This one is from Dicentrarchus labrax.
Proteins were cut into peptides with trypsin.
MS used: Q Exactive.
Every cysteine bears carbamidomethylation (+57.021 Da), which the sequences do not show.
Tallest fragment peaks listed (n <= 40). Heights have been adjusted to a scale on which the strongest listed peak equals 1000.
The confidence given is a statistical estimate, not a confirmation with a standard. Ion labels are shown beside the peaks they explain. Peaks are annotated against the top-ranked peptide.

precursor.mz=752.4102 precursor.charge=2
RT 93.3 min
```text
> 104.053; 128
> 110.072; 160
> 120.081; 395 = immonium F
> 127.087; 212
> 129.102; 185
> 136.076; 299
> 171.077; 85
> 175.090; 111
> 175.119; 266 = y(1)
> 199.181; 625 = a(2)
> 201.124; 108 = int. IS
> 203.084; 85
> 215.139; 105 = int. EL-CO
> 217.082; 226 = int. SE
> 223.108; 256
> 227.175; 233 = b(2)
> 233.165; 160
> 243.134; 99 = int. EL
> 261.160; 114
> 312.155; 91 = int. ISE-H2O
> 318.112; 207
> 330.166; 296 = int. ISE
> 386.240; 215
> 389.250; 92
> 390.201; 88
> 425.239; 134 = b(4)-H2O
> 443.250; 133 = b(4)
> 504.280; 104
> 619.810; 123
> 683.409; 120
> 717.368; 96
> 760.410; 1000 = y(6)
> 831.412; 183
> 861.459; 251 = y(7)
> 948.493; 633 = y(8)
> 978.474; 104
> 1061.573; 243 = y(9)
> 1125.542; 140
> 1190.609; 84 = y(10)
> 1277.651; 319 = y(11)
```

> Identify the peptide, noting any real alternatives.
LISELSTPFVNQR
P(correct): 0.99

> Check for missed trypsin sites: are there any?
None.

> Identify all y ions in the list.
y1, y6, y7, y8, y9, y10 and y11.

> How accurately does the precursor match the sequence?
We calculate m/z 752.4119, so the error is -2.3 ppm.